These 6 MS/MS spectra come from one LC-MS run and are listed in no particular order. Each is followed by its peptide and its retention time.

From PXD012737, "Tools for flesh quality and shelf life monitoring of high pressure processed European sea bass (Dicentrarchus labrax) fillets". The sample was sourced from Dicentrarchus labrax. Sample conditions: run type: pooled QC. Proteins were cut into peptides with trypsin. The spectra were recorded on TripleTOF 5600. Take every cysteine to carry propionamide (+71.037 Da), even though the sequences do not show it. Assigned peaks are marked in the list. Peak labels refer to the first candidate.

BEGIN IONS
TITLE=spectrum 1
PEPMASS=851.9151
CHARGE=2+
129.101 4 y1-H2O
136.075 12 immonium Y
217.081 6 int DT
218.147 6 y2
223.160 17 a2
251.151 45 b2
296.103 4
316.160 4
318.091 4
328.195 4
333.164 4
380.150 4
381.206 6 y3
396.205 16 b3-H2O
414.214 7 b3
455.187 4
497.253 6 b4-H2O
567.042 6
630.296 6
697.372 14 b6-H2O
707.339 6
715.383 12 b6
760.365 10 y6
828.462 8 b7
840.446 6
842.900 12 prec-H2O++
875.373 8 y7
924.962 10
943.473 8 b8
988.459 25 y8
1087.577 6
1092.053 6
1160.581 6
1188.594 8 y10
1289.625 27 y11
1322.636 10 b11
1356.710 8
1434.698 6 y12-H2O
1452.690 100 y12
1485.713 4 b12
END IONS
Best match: HLYTTVLDTYDYAK (0.99)
Eluted at 24.9 min

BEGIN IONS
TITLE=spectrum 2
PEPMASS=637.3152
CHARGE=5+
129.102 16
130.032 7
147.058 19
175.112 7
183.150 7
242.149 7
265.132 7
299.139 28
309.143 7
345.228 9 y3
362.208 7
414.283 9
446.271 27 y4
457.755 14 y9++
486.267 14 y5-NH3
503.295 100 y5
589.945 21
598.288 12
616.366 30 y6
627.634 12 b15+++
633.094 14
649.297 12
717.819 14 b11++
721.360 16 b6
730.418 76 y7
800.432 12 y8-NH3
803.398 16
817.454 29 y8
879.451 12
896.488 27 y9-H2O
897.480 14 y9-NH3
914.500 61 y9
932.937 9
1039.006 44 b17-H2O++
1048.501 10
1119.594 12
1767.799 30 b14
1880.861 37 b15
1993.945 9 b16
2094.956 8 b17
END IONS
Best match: KHNHGFM[+15.9949]WNEHLGYILTCPSNLGTGLR (0.98)
Eluted at 30.3 min

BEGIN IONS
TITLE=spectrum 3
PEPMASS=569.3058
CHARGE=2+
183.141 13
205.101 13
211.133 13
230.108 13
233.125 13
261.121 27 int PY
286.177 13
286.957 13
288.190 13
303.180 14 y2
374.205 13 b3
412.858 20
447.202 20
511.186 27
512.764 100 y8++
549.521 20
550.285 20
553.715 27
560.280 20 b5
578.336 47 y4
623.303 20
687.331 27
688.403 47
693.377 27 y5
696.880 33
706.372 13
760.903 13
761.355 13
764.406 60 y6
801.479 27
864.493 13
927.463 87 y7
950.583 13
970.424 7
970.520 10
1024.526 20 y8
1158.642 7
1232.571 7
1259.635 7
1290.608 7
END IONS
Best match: IPYADFKQR (0.99)
Eluted at 13.2 min

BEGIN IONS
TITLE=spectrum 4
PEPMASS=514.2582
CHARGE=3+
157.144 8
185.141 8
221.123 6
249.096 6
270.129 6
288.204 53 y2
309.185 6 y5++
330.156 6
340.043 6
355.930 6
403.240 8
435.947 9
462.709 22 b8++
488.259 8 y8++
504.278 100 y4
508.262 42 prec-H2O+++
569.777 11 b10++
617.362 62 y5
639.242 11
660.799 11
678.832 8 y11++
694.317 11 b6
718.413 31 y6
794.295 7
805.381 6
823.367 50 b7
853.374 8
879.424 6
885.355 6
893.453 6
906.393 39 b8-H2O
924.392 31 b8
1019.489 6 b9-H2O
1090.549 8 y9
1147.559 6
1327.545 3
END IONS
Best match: AIEHDQETITDLR (0.99)
Eluted at 14.0 min

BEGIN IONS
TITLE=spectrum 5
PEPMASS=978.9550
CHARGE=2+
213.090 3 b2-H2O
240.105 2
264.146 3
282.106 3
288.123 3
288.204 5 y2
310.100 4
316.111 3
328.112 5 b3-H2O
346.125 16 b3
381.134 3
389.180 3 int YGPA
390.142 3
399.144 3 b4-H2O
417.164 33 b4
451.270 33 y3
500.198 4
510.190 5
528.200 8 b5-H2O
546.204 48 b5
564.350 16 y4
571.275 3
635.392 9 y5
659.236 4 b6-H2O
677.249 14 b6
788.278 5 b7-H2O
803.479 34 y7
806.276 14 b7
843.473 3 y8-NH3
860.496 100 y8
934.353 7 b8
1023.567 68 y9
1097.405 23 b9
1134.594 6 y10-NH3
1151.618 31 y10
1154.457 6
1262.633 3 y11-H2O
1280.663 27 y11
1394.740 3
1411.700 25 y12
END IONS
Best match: [+42.0106]-STDAEMEQYGPAAIYLR (0.99)
Eluted at 35.3 min

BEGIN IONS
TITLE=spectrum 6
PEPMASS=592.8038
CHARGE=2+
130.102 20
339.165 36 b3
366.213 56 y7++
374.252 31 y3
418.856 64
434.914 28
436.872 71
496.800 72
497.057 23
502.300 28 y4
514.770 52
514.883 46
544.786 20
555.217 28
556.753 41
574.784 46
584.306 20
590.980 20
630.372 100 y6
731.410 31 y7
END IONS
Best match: [-17.0265]-QINDTGAQKAR (0.99)
Eluted at 4.8 min